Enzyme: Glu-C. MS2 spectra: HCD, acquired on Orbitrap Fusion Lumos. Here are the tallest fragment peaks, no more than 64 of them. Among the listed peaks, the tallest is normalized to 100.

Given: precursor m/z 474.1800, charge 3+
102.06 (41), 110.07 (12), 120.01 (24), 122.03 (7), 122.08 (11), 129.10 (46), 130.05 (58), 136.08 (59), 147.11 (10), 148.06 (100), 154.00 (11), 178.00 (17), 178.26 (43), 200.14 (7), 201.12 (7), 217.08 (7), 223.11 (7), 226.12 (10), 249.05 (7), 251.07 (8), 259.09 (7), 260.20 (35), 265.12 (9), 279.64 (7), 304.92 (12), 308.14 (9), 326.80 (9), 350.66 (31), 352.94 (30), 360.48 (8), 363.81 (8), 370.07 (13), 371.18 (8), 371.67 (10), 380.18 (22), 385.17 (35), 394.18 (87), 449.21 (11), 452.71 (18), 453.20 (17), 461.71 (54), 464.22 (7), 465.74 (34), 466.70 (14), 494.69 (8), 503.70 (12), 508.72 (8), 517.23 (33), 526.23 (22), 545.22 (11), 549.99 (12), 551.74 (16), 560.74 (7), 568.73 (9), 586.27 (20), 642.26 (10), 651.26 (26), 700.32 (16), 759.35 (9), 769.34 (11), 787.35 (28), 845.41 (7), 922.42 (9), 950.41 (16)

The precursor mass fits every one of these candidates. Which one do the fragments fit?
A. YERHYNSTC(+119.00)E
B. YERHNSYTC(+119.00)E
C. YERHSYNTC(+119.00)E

B. Matched b and y ions stand at 6 for A, 10 for B and 6 for C.

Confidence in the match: 0.90
Explained peaks: 148.06 -> y1, 370.07 -> y2, 449.21 -> b3, 586.27 -> b4, 700.32 -> b5, 350.66 -> b5^2+, 787.35 -> b6, 394.18 -> b6^2+, 950.41 -> b7, 526.23 -> b8^2+, 130.05 -> y1-H2O, 769.34 -> b6-H2O, 385.17 -> b6-H2O^2+, 466.70 -> b7-H2O^2+, 517.23 -> b8-H2O^2+, 265.12 -> a2, 759.35 -> a6, 922.42 -> a7, 102.06 -> imm. E, 110.07 -> imm. H, 136.08 -> imm. Y